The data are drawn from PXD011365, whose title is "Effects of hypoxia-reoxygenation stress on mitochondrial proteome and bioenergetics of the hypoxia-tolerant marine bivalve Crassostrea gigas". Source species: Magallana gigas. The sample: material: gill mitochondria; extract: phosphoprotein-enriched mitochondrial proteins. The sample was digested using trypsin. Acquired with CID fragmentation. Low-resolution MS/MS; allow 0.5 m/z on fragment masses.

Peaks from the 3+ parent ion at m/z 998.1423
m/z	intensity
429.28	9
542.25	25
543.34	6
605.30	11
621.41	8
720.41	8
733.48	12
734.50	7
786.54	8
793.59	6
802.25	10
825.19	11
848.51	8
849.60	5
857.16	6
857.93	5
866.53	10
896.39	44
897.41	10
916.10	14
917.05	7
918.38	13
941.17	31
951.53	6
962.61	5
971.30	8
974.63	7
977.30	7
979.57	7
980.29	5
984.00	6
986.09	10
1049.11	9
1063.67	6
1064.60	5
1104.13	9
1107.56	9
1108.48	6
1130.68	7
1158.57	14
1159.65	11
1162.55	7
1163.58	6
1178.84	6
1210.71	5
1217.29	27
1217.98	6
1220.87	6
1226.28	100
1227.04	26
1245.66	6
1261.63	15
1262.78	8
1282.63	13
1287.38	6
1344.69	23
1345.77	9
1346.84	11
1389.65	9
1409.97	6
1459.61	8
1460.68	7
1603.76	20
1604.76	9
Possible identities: {"WNKIPFGGYVVQGSN(+0.98)GEYVYQTAEER": "95%"}
Elemental formula: C136H194N34O43 | Matched intensity: 71% | Cleavages seen: 15 of 25 | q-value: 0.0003 | Organism: Magallana gigas | Residues whose order the peaks leave open: W1-N2, P5-F6, G7-Y9, G13-S14, G16-E17, Y18-V19, T22-E25
Ion assignments:
429.28,b3
542.25,b4
543.34,b4 isotope
605.30,y5
621.41,b5-H2O
733.48,y6
734.50,y6 isotope
786.54,b6
802.25,y14(2+)
825.19,b15(2+)
866.53,y15(2+)
896.39,y7
897.41,y7 isotope
916.10,y16(2+)
918.38,b17(2+)
1049.11,b19(2+)
1063.67,b9
1104.13,y20(2+)
1130.68,b20(2+)
1158.57,y9
1159.65,y9 isotope
1162.55,b10
1163.58,b10 isotope
1217.29,y22-H2O(2+)
1226.28,y22(2+)
1261.63,b11
1262.78,b11 isotope
1282.63,y23(2+)
1344.69,y11
1345.77,y11 isotope
1346.84,y24(2+)
1389.65,b12
1409.97,b25(2+)
1459.61,y12
1460.68,y12 isotope
1603.76,y14
1604.76,y14 isotope